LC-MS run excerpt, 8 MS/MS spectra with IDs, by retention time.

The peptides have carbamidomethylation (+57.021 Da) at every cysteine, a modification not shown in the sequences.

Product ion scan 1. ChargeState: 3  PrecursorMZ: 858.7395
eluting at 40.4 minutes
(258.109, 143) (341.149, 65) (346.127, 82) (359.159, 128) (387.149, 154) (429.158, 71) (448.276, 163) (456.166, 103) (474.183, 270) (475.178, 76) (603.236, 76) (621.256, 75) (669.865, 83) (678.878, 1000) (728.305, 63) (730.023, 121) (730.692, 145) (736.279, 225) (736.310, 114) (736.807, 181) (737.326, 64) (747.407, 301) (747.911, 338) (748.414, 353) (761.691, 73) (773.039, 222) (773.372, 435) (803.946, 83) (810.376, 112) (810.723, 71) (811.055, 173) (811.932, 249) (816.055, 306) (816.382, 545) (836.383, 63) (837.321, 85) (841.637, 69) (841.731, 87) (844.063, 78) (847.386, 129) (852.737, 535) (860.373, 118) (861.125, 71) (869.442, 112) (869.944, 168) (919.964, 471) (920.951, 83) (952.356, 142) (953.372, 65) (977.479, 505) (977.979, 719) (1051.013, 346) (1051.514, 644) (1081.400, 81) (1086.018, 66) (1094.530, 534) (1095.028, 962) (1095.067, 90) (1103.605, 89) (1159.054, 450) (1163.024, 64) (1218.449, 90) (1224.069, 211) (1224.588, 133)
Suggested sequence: GAEESFDTDEHPRPQSTIETLSK (0.99)
Explained intensity: 83%
Interpreted peaks:
b3 258.109
internal EES 346.127
a4 359.159
b4 387.149
y4 448.276
b5-H2O 456.166
b5 474.183
b6-H2O 603.236
b6 621.256
y12-H2O(2+) 669.865
y12(2+) 678.878
b7 736.279
b13(2+) 736.310
b13(2+) isotope 736.807
y13(2+) 747.407
y13(2+) isotope 747.911
y13(2+) 2nd isotope 748.414
y20(3+) 773.039
y20(3+) isotope 773.372
y14(2+) 811.932
y21(3+) 816.055
y21(3+) isotope 816.382
b8 837.321
prec-H2O(3+) 852.737
y15(2+) 869.442
y15(2+) isotope 869.944
y16(2+) 919.964
b9 952.356
y17(2+) 977.479
y17(2+) isotope 977.979
y18(2+) 1051.013
y18(2+) isotope 1051.514
b10 1081.400
y19-NH3(2+) 1086.018
y19(2+) 1094.530
y19(2+) isotope 1095.028
y10 1103.605
y20(2+) 1159.054
b11 1218.449

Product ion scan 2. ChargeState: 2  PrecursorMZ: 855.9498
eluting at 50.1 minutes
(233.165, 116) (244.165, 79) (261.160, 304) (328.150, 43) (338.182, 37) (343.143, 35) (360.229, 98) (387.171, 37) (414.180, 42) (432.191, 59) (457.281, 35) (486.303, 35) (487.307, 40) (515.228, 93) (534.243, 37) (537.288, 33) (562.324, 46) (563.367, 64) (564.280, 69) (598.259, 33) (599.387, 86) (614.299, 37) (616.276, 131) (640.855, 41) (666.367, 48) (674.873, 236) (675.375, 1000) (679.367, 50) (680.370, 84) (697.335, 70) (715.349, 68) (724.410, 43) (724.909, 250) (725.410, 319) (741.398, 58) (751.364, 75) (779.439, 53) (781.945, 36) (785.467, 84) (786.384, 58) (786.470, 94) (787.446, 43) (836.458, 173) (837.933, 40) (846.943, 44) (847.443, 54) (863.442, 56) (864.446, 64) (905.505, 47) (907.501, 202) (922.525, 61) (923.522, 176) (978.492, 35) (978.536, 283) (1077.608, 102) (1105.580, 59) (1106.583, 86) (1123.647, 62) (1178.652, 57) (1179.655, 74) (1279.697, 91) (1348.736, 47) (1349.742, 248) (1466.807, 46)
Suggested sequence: AGTMATTVAAGTDFLKR (0.99)
Explained intensity: 27%
Interpreted peaks:
b4-H2O 343.143
b5-H2O 414.180
b5 432.191
b6-H2O 515.228
y4 563.367
b7-H2O 616.276
b8-H2O 715.349
y14(2+) 741.398
y6 779.439
b9-H2O 786.384
y7 836.458
prec-H2O(2+) 846.943
prec-NH3(2+) 847.443
y8 907.501
y9 978.536
y10 1077.608
y11 1178.652
y11 isotope 1179.655
y12 1279.697

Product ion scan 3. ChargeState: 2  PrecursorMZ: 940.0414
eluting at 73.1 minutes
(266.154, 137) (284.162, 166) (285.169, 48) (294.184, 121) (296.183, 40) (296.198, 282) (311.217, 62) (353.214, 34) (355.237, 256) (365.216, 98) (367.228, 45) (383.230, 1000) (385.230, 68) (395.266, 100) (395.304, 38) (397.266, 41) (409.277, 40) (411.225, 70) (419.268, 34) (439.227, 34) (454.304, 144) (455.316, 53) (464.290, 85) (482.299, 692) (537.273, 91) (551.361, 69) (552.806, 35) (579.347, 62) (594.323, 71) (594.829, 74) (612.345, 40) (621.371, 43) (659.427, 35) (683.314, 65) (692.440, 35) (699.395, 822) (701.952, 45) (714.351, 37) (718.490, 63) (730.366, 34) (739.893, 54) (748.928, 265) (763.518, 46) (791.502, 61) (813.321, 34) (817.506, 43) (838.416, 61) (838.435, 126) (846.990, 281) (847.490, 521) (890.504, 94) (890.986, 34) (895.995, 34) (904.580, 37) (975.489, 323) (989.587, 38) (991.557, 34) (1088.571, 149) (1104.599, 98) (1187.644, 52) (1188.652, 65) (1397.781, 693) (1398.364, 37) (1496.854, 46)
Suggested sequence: LSPVVPVVIHSTLQDFK (0.90)
Explained intensity: 14%
Interpreted peaks:
y2 294.184
y4 537.273
y10(2+) 594.323
y10(2+) isotope 594.829
b7 692.440
b8 791.502
y7 838.435
b9 904.580
y8 975.489
y9 1088.571
y10 1187.644
y10 isotope 1188.652

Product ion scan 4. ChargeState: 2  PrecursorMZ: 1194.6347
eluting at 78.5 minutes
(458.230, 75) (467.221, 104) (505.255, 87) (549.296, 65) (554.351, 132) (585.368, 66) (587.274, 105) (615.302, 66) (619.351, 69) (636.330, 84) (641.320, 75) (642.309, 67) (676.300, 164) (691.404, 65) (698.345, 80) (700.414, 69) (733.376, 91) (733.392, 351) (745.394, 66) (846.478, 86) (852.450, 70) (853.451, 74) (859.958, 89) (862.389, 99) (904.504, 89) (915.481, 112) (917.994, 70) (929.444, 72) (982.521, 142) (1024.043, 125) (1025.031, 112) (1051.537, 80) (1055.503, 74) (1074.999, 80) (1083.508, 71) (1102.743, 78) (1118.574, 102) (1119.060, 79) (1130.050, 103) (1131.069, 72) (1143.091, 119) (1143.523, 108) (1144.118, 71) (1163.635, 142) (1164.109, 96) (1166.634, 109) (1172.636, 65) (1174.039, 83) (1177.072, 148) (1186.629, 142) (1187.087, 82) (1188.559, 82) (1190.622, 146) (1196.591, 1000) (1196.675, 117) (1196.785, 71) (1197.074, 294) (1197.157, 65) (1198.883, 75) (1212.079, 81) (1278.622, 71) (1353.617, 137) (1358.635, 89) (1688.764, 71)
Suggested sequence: LLDVNEANLKDPTLAYIQAMR (0.90)
Explained intensity: 9%
Interpreted peaks:
y4 505.255
y7 852.450
y7 isotope 853.451
b9 982.521
y18(2+) 1024.043
y10 1163.635

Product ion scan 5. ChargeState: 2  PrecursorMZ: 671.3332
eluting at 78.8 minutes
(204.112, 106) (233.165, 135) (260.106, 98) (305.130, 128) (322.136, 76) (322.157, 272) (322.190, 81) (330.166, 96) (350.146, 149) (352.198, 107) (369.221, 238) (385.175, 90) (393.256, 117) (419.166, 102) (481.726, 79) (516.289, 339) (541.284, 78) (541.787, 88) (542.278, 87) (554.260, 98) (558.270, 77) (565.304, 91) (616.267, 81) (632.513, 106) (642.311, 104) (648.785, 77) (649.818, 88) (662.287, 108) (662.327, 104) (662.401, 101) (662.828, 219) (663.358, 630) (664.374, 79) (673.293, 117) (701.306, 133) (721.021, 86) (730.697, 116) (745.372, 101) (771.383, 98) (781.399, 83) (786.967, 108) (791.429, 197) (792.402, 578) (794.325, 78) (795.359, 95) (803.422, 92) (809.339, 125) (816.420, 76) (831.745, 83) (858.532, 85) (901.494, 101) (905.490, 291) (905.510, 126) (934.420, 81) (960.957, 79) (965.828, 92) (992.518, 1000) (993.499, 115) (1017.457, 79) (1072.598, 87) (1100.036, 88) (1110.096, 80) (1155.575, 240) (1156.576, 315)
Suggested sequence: WYSLEFFPPR (0.99)
Explained intensity: 50%
Interpreted peaks:
a2 322.157
internal SLE 330.166
b2 350.146
y3-NH3 352.198
y3 369.221
b3-H2O 419.166
y4 516.289
prec-H2O(2+) 662.327
prec-NH3(2+) 662.828
y5 663.358
y6 792.402
y7 905.490
y8 992.518
y9 1155.575
y9 isotope 1156.576

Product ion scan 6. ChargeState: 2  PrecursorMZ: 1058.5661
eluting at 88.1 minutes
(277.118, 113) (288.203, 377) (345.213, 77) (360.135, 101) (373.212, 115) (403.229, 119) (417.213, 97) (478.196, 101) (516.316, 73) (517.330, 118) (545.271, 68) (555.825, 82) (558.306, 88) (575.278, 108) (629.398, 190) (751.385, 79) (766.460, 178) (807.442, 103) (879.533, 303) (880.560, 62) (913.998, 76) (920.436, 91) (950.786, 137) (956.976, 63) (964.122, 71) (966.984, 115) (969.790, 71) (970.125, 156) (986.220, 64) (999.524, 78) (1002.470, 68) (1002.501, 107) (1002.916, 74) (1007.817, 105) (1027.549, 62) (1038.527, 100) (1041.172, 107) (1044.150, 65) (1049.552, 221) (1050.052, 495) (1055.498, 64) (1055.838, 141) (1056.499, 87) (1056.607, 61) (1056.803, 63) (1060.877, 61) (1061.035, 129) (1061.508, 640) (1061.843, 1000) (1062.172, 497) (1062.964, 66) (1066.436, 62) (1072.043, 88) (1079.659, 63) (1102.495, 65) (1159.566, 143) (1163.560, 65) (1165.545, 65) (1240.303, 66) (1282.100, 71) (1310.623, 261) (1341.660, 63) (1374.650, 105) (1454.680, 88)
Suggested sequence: EFLNAANYNSLIHIIDIR (0.99)
Explained intensity: 25%
Interpreted peaks:
b2 277.118
y2 288.203
y3 403.229
y4 516.316
b5 575.278
y5 629.398
y6 766.460
y7 879.533
prec-H2O(2+) 1049.552
prec-NH3(2+) 1050.052
y9 1079.659

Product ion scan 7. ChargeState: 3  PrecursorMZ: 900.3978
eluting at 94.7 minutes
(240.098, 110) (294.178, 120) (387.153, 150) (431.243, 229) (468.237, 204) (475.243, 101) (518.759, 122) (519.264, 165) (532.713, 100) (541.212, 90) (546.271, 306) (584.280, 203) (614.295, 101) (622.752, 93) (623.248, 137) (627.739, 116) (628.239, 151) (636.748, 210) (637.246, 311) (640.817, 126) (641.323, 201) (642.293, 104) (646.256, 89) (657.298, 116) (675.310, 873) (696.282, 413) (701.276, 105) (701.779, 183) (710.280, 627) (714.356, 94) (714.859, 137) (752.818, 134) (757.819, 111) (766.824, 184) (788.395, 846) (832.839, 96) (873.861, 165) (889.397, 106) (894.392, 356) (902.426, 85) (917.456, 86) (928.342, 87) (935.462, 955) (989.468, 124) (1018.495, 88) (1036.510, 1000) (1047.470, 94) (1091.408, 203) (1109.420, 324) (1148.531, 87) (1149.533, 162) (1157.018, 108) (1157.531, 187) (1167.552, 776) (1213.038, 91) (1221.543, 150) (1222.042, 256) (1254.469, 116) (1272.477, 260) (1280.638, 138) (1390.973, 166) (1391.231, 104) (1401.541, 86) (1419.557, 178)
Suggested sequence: EQIGYDH[Oxidation]SYYFIMTFLEDHFK (0.90)
Explained intensity: 50%
Interpreted peaks:
b2-H2O 240.098
y2 294.178
y3 431.243
y7(2+) 468.237
y8(2+) 518.759
y4 546.271
y9(2+) 584.280
y10(2+) 640.817
y5-H2O 657.298
y5 675.310
b11-NH3(2+) 701.779
y11(2+) 714.356
y11(2+) isotope 714.859
y6 788.395
y7-H2O 917.456
y7 935.462
y8-H2O 1018.495
y8 1036.510
y9-H2O 1149.533
y9 1167.552
y19-NH3(2+) 1213.038
y10 1280.638

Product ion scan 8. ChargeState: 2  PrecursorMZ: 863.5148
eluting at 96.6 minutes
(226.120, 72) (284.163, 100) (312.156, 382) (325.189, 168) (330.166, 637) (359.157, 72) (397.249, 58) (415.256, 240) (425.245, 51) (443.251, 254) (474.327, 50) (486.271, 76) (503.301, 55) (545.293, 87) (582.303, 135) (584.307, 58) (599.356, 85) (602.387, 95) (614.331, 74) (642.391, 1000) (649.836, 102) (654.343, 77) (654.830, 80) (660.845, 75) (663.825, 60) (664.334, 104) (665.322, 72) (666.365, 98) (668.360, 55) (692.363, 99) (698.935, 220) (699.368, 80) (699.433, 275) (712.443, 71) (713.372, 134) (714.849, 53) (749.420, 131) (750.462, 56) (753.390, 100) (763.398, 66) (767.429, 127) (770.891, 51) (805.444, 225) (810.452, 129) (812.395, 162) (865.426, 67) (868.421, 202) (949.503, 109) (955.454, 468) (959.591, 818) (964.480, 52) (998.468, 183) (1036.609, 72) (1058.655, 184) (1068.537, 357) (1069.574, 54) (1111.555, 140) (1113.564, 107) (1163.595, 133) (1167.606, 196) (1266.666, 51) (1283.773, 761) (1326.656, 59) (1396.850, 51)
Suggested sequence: ESIIPQVPLFQILTK (0.90)
Explained intensity: 55%
Interpreted peaks:
internal PQ 226.120
b3-H2O 312.156
internal PQV 325.189
b3 330.166
a4 415.256
b4-H2O 425.245
b4 443.251
y4 474.327
internal PLFQ 486.271
internal PLFQI 599.356
y5 602.387
y11(2+) 642.391
b6 668.360
y12(2+) 698.935
y12(2+) isotope 699.433
internal PLFQIL 712.443
b7-H2O 749.420
b7 767.429
y8 959.591
y9 1058.655
y11 1283.773
y12 1396.850
Likely interfering peptide: AIICGVLWFDEVFR, charge 2, m/z 862.95; its peaks: b6 614.331, y5 665.322, y6 812.395, y7 998.468, y8 1111.555

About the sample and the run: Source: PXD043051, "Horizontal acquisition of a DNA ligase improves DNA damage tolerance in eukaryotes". The sample was sourced from Adineta vaga. Sample details: material: whole animal soluble protein extract. The digestion used trypsin. Instrument: timsTOF Pro.